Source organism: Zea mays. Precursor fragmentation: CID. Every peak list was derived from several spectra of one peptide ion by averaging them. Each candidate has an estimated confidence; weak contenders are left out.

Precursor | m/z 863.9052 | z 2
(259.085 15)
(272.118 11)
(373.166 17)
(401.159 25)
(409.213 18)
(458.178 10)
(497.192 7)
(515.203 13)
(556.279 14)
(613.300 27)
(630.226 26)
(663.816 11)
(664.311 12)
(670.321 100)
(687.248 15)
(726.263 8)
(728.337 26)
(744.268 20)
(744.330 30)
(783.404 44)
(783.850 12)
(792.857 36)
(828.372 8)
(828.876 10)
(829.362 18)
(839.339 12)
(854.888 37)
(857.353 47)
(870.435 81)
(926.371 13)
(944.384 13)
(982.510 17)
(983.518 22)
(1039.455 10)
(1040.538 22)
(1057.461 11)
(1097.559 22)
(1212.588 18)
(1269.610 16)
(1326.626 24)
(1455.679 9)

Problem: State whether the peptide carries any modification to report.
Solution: Yes, it bears deamidation on N7.

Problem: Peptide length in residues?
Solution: A total of 18 residues.

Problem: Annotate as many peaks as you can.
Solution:
m/z 409.213: y3 +FSR
m/z 556.279: y4 +F
m/z 613.300: y5 +G
m/z 670.321: y6 +G
m/z 783.404: y7 +L
m/z 870.435: y8 +S
m/z 983.518: y9 +L
m/z 1040.538: y10 +G
m/z 1097.559: y11 +G
m/z 1212.588: y12 +N[+0.9840]
m/z 1269.610: y13 +G
m/z 1326.626: y14 +G
m/z 663.816: y14++
m/z 1455.679: y15 +E
m/z 728.337: y15++
m/z 792.857: y16++ +E
m/z 828.372: y17++ +A
m/z 272.118: b3 +AAE
m/z 401.159: b4 +E
m/z 458.178: b5 +G
m/z 515.203: b6 +G
m/z 630.226: b7 +N[+0.9840]
m/z 687.248: b8 +G
m/z 744.268: b9 +G
m/z 857.353: b10 +L
m/z 944.384: b11 +S
m/z 1057.461: b12 +L
m/z 783.850: y16-H2O++
m/z 497.192: b6-H2O
m/z 726.263: b9-H2O
m/z 839.339: b10-H2O
m/z 926.371: b11-H2O
m/z 1039.455: b12-H2O
m/z 373.166: a4
m/z 829.362: a10
m/z 854.888: p-H2O++
m/z 259.085: int. EE
m/z 664.311: y14++ M+1
m/z 828.876: y17++ M+1

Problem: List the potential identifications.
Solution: AAEEGGN[+0.9840]GGLSLGGFFSR (prob. 0.99)

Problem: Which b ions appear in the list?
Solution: b3, b4, b5, b6, b7, b8, b9, b10, b11 and b12.

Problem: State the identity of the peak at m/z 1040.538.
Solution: m/z 1040.538 is due to y10, that is, the last 10 residues (GLSLGGFFSR), charge 1+.

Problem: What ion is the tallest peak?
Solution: Peak m/z 670.321 -> y6: the last 6 residues (GGFFSR), charge 1+.

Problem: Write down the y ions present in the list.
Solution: y3, y4, y5, y6, y7, y8, y9, y10, y11, y12, y13, y14, y15, y16 and y17.